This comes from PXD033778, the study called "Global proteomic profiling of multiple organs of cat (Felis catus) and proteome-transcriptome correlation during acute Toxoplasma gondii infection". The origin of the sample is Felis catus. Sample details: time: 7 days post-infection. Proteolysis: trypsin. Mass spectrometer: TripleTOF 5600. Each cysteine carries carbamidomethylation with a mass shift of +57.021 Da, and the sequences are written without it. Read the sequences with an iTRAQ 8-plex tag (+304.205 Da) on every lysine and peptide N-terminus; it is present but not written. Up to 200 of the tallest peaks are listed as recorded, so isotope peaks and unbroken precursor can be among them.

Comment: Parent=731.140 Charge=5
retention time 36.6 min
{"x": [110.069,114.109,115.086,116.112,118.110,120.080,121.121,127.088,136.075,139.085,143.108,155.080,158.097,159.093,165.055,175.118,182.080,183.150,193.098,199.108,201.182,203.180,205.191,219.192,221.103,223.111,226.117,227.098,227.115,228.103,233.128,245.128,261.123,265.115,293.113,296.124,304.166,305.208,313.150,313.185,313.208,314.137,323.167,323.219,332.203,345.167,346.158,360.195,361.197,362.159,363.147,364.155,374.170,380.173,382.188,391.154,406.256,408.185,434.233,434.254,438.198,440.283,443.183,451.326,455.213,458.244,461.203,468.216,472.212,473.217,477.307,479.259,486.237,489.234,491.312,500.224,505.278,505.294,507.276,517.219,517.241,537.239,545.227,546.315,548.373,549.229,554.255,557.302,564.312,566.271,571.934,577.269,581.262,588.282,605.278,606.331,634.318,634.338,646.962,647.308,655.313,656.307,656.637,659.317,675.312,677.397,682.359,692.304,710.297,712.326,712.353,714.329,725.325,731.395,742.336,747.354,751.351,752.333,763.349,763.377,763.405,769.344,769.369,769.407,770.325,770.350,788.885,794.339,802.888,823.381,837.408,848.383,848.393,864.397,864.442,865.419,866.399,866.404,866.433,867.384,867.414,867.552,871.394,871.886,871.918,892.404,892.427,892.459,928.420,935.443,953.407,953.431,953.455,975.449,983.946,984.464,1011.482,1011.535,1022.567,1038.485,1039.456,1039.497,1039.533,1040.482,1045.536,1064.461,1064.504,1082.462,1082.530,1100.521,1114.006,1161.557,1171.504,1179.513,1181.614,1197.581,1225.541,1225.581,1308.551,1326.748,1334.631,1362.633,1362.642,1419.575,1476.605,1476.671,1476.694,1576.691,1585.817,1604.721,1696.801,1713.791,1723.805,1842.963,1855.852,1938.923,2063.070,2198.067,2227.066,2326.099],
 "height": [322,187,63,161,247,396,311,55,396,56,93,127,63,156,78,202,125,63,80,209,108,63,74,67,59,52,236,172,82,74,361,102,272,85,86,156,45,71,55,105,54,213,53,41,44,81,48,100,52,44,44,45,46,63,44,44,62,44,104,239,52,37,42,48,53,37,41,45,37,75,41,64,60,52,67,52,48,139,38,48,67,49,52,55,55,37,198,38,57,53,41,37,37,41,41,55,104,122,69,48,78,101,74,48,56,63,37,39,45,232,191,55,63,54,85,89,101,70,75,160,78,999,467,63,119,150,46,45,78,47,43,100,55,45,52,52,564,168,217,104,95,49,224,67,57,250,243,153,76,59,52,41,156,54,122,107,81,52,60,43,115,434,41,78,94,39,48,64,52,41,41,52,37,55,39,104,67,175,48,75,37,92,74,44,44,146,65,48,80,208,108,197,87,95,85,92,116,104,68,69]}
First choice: EAEEEFWHNQHPQPYVFPESPGGTSYER
Confidence: confident, 99%
Mods: only the fixed ones | Chemical formula: C158[13C]7H227N42[15N]O52 | Theoretical neutral mass: 3650.6645 Da | Matched intensity: 47% | Bonds covered: 24 of 27 | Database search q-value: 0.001 | From protein: NADH dehydrogenase [ubiquinone] 1 beta subcomplex subunit 9 (NDUFB9, A0ABI7YNV7) | Position in protein: 66-93 | Neutral mass: 3650.664 Da
Peak annotations: 110.069 = imm H, 114.109 = reporter, 116.112 = reporter, 118.110 = reporter, 121.121 = reporter, 127.088 = PG-CO internal, 136.075 = imm Y, 155.080 = PG internal, 159.093 = imm W, 175.118 = y1, 226.117 = PQ internal, 233.128 = PY-CO internal, 245.128 = FP internal, 261.123 = PY internal, 293.113 = YE internal, 296.124 = PES-H2O internal, 304.166 = y2, 313.150 = PGGT internal, 314.137 = PES internal, 374.170 = FPE internal, 406.256 = a1, 434.254 = b1, 461.203 = FPES internal, 468.216 = y9-H2O^2+, 486.237 = PQPY internal, 505.294 = b2, 537.239 = y4-NH3, 554.255 = y4, 581.262 = b11^3+, 606.331 = a3, 634.338 = b3, 655.313 = y5, 656.307 = b13^3+, 656.637 = b13^3+ isotope, 712.326 = y6, 751.351 = y7-H2O, 752.333 = y7-NH3, 763.377 = b4, 769.344 = y7, 794.339 = b10-NH3^2+, 848.383 = y8-H2O, 866.399 = y8, 871.394 = b11^2+, 892.427 = b5, 953.431 = y9, 975.449 = b13-NH3^2+, 983.946 = b13^2+, 1039.497 = b6, 1064.461 = y10-H2O, 1082.462 = y10, 1114.006 = b15^2+, 1179.513 = y11, 1197.581 = a7, 1225.581 = b7, 1334.631 = a8, 1362.633 = b8, 1476.671 = b9, 1604.721 = b10, 1723.805 = b11-H2O, 2326.099 = b16